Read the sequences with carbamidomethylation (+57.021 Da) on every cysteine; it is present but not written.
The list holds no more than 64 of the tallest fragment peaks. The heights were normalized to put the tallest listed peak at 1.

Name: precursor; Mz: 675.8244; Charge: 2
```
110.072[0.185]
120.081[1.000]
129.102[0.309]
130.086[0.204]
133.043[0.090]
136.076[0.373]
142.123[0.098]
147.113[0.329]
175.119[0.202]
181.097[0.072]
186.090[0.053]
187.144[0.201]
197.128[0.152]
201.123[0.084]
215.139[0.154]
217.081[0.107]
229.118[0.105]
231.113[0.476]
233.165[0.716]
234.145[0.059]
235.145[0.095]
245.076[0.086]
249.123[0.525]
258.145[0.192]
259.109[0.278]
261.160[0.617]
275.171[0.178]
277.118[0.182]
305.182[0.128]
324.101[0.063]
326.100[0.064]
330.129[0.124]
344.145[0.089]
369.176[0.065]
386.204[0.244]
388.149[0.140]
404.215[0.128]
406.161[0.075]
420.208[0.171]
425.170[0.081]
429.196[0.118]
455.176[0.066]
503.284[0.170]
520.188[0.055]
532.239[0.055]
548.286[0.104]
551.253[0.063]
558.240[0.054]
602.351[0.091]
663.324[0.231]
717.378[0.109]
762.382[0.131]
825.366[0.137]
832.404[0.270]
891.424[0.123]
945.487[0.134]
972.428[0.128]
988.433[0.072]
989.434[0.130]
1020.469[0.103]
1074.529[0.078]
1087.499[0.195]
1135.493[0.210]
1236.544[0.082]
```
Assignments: 120.08: imm F; 129.10: y_1-H2O; 130.09: y_1-NH3; 147.11: y_1; 249.12: a_2; 258.15: y_2-NH3; 259.11: b_2-H2O; 275.17: y_2; 277.12: b_2; 330.13: int(DDV); 344.15: int(IDD); 386.20: y_3-H2O; 388.15: b_3-H2O; 404.22: y_3; 406.16: b_3; 429.20: int(DDVV); 503.28: y_4; 602.35: y_5; 717.38: y_6; 832.40: y_7; 945.49: y_8; 1074.53: y_9
Proposed peptide: EFEIDDVVEQK (high)
Modified residues: none; Molecular formula: C59H91N13O23; Theoretical neutral mass: 1349.6351 Da; Mass error: -0.6 ppm; Matched intensity: 44%; Backbone bonds with an ion: 9 of 10; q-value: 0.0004; Residues whose order the peaks leave open: E1-F2

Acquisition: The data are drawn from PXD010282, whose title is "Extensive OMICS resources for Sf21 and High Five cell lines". The study's record names Spodoptera frugiperda and Trichoplusia ni. Conditions of this sample: strain: Sf21; material: cells; extract: tryptic peptides, high pH reversed-phase prefractionated; method: MaxQuant Andromeda peak list, HCD FTMS. Digest: trypsin. Processing: isotope clusters collapsed and converted to charge 1; other peaks left as measured.